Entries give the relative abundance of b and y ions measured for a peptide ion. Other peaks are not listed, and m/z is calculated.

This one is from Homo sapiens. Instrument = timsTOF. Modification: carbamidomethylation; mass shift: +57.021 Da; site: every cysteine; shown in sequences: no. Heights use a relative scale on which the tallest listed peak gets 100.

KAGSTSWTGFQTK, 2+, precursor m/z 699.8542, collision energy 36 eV
	(376.219,29) = y3
	(445.241,37) = b5
	(523.287,43) = y4
	(532.273,51) = b6
	(580.309,32) = y5
	(681.357,14) = y6
	(819.400,25) = b8
	(867.436,35) = y7
	(876.421,49) = b9
	(954.468,35) = y8
	(1023.489,36) = b10
	(1055.516,25) = y9
	(1142.548,40) = y10
	(1199.569,100) = y11
	(1270.606,30) = y12

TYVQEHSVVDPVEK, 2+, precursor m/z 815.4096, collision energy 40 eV
	(364.187,43) = b3
	(472.277,73) = y4
	(587.304,100) = y5
	(785.440,57) = y7
	(872.472,40) = y8
	(1009.531,19) = y9
	(1138.574,26) = y10
	(1158.543,60) = b10

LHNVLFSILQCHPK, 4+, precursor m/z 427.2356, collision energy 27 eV
	(251.150,72) = b2
	(365.193,74) = b3
	(381.224,68) = y3
	(464.262,100) = b4
	(491.761,71) = y8²⁺
	(541.255,45) = y4
	(669.314,38) = y5
	(782.398,65) = y6
	(895.482,61) = y7

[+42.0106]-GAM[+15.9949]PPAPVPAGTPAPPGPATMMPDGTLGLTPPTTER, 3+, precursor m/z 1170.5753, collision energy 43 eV
	(506.257,55) = y4
	(603.310,21) = y5
	(700.362,63) = y6
	(727.878,95) = y14²⁺
	(801.410,71) = y7
	(914.494,57) = y8
	(971.516,28) = y9
	(993.487,100) = y19²⁺
	(1119.051,81) = y22²⁺
	(1203.096,55) = y24²⁺
	(1454.749,40) = y14

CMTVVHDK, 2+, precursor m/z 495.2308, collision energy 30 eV
	(262.140,58) = y2
	(393.126,74) = b3
	(399.199,100) = y3
	(498.267,74) = y4
	(591.263,64) = b5
	(597.336,76) = y5
	(698.383,66) = y6
	(829.424,97) = y7

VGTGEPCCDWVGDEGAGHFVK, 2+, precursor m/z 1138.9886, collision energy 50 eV
	(444.209,99) = b5
	(530.309,100) = y4
	(701.292,53) = b7
	(715.389,60) = y7
	(844.431,82) = y8
	(959.458,86) = y9
	(976.350,70) = b9
	(1016.480,97) = y10
	(1115.548,96) = y11
	(1261.498,36) = b11
	(1576.685,56) = y14

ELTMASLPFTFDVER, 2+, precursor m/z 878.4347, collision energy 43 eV
	(243.134,12) = b2
	(304.162,15) = y2
	(344.182,20) = b3
	(403.230,7) = y3
	(475.222,2) = b4
	(518.257,7) = y4
	(546.259,16) = b5
	(633.291,18) = b6
	(665.325,10) = y5
	(746.375,14) = b7
	(766.373,9) = y6
	(843.428,7) = b8
	(913.441,10) = y7
	(1010.494,100) = y8
	(1123.578,8) = y9
	(1210.610,31) = y10
	(1281.647,15) = y11
	(1412.688,1) = y12
	(1513.736,7) = y13

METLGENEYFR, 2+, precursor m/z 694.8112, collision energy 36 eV
	(261.090,44) = b2
	(322.187,44) = y2
	(362.138,100) = b3
	(475.222,36) = b4
	(485.251,20) = y3
	(532.244,44) = b5
	(614.293,26) = y4
	(728.336,70) = y5
	(857.379,28) = y6
	(914.400,80) = y7
	(1027.484,41) = y8
	(1128.532,46) = y9
	(1214.503,35) = b10
	(1257.575,21) = y10

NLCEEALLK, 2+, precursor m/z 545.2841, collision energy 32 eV
	(228.134,44) = b2
	(260.197,32) = y2
	(373.281,44) = y3
	(388.165,35) = b3
	(444.318,16) = y4
	(517.208,27) = b4
	(573.361,17) = y5
	(702.403,34) = y6
	(830.371,29) = b7
	(862.434,100) = y7
	(975.518,22) = y8